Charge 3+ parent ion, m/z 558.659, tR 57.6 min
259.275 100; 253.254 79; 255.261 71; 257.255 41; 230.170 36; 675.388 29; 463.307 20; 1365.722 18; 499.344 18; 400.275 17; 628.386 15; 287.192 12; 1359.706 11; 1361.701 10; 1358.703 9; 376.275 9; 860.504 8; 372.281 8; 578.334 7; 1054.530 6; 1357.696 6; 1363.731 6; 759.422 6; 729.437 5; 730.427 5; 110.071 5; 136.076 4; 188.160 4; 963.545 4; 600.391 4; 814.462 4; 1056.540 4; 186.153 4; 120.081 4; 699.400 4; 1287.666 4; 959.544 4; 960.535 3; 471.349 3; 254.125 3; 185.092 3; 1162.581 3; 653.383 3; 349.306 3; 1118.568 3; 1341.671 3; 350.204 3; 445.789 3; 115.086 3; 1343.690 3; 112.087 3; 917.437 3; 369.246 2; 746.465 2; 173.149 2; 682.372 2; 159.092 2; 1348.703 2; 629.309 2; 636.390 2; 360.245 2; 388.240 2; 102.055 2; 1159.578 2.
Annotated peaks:
y1 376.275
y2 463.307
y3 578.334
y4 675.388
b1 287.192
b2 400.275
b3 499.344
b4 628.386
b5 729.437
y5-NH3 814.462
a2 372.281
a3 471.349
a4 600.391
imm(E) 102.055
imm(R-NH3) 112.087
cleaved tag 230.170
Possible sequences:
1. (tmt)-GIVETNRPDSK(tmt), 0.99
Formula: C66[13C]8H126N18[15N]2O23
Calculated monoisotopic mass: 1672.9514 Da
Bond coverage: 9 of 10
Species: Mytilus galloprovincialis
Precursor neutral mass: 1672.955 Da
Stretches of unproven order: N6-R7

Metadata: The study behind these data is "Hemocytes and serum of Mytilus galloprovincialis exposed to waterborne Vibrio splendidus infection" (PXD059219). The sample derives from Mytilus galloprovincialis. Mediterranean mussels were challenged with waterborne Vibrio splendidus for 24 hours and hemolymph proteomes were compared with unchallenged controls. Hemocytes and serum were analysed separately, each as a TMT 10-plex of 5 control and 5 infected pools, fractionated into 8 high-pH fractions. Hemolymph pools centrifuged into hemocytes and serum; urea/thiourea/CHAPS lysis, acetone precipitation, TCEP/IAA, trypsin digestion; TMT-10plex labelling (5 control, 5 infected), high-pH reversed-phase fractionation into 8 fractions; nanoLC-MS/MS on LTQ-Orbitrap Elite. Sample details: run type: fraction series; material: hemocytes; tmt mix: 5 control and 5 Vibrio splendidus infected pools; fraction: high pH fraction 4. The sample was digested using trypsin. The data come from LTQ Orbitrap Elite.